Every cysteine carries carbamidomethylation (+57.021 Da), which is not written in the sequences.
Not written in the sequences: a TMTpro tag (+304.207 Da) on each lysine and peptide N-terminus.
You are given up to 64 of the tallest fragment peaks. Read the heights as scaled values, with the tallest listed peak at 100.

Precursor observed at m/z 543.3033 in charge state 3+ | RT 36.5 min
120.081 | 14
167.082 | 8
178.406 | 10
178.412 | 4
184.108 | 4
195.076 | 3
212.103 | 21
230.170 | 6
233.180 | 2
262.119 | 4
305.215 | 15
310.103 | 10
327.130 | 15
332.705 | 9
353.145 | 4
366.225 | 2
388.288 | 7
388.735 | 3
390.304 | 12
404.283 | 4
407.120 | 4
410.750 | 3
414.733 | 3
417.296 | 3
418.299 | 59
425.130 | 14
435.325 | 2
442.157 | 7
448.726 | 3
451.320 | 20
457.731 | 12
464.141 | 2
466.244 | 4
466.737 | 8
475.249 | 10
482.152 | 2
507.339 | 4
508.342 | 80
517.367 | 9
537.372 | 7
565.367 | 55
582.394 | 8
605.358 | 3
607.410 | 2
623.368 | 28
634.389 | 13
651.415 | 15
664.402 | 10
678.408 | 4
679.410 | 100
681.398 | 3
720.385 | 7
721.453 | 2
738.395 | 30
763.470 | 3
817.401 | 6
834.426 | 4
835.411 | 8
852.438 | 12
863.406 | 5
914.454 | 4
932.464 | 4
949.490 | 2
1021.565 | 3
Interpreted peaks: 679.410 [b3] | 508.342 [y2] | 418.299 [b1] | 565.367 [b2] | 738.395 [y4] | 623.368 [y3] | 212.103 [internal NP] | 451.320 [y1] | 651.415 [a3] | 305.215 [cleaved tag] | 327.130 [internal PND] | 120.081 [F immonium] | 852.438 [y5] | 390.304 [a1] | 475.249 [y6^2] | 466.737 [y6-NH3^2] | 835.411 [y5-NH3] | 442.157 [internal PNDD] | 537.372 [a2] | 720.385 [y4-H2O] | 184.108 [internal NP-CO] | 932.464 [y6-NH3] | 262.119 [internal FN] | 834.426 [y5-H2O] | 466.244 [y6-H2O^2] | 605.358 [y3-H2O] | 949.490 [y6]
Ranking:
1) LFNPNDDGK (confident)
Modified residues: only the fixed ones; Monoisotopic mass: 1626.8863 Da; Mass error: +1.1 ppm; Intensity explained: 74%; Bond coverage: 8 of 8; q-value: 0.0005; Source protein: N-alpha-acetyltransferase 15, NatA auxiliary subunit (NAA15, Q9BXJ9); Species: Homo sapiens; Observed mass: 1626.888 Da; Residues the ladder does not order: none
Further peaks fit a co-eluting peptide: VIM[Oxidation]VGSGGVGK, 3+, precursor 543.33. Ions: 517.367 [b2] | 607.410 [y3] | 664.402 [b3] | 721.453 [y5] | 763.470 [b4] | 1021.565 [b8]

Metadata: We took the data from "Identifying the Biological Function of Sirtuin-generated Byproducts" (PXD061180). The sample comes from Homo sapiens. Experimental condition: strain: HCT116; material: cell lysate; extract: soluble fraction after 48-58 °C heat gradient; multiplexed treatments: water control, O-acetyl-ADP-ribose, ADP-ribose, nicotinamide, NAD, AMP (1 mM each). Proteins were proteolysed with trypsin. Spectra from Orbitrap Fusion Lumos, fragmentation method HCD.